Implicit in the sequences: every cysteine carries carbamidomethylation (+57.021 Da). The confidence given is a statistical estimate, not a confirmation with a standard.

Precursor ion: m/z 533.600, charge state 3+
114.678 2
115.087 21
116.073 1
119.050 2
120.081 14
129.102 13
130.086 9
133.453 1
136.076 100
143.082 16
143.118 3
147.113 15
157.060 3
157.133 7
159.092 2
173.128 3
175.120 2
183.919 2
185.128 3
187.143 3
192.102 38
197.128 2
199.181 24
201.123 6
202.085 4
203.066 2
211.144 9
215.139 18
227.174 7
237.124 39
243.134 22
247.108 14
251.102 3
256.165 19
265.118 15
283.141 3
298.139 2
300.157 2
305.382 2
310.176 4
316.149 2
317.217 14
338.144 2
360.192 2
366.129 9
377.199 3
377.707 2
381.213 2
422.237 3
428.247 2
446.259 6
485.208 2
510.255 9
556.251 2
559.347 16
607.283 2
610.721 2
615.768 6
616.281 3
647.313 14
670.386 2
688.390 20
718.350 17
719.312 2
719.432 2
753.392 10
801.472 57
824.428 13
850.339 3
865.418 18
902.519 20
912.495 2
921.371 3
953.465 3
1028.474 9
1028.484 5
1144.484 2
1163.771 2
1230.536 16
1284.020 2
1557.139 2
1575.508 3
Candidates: {"AALLSDYFAHEAYK": 0.99}
Mods: none | Molecular formula: C75H107N17O22 | Monoisotopic mass: 1597.7777 Da | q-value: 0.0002 | Measured neutral mass: 1597.778 Da | Residues whose order the peaks leave open: S5-D6
Matched peaks: {"115.087": "a2", "120.081": "immonium F", "129.102": "y1-H2O", "130.086": "y1-NH3", "136.076": "immonium Y", "143.082": "b2", "147.113": "y1", "256.165": "b3", "298.139": "int(LSD-H2O)", "310.176": "y2", "316.149": "int(LSD)", "338.144": "int(AHE)", "366.129": "int(SDY)", "381.213": "y3", "510.255": "y4", "615.768": "y10^2", "647.313": "y5", "718.350": "y6", "865.418": "y7", "1028.484": "y8", "1230.536": "y10"}

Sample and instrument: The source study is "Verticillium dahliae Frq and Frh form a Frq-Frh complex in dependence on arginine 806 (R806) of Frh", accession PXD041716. The analysed material came from Verticillium dahliae JR2. Sample details: strain: JR2; material: mycelium; medium: simulated xylem medium; time: 2 days; extract: GFP pull-down eluate. Enzyme used for proteolysis: trypsin. Recorded on Q Exactive HF. Charge deconvolution was applied to those fragments whose charge was readable.